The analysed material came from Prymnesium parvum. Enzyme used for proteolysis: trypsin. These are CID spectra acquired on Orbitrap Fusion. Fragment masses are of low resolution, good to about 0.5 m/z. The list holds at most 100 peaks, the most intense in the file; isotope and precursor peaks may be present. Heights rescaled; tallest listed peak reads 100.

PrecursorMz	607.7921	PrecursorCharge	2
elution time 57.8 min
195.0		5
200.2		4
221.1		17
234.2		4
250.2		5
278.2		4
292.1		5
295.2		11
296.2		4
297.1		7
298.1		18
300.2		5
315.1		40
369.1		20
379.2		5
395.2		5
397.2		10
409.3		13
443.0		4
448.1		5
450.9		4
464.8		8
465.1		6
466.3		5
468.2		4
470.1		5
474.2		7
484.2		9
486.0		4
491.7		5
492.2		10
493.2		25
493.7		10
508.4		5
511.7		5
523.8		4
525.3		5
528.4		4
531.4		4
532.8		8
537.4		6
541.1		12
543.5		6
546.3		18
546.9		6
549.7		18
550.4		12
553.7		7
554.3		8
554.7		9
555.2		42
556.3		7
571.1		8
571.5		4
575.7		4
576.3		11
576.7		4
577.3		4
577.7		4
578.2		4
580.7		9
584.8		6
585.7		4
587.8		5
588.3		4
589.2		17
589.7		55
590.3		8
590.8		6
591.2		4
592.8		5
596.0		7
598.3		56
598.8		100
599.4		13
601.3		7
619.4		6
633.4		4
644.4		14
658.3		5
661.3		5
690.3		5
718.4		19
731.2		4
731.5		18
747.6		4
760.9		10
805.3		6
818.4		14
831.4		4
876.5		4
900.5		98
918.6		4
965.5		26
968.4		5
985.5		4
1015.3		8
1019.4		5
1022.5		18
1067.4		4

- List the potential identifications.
  1. RLNM(ox)LSSFGSS (0.99)

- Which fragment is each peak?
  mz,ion
250.2,y3
379.2,y4-H2O
397.2,y4
484.2,y5
531.4,b4
555.2,b10(2+)
571.1,y6
598.8,parent-H2O(2+)
644.4,b5
731.5,b6
818.4,b7
831.4,y8
965.5,b8
1022.5,b9

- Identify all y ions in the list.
  y3, y4, y5, y6 and y8.

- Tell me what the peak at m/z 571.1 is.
  m/z 571.1 is y6: the last 6 residues (SSFGSS), charge 1+.

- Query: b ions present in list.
  b4, b5, b6, b7, b8, b9 and b10.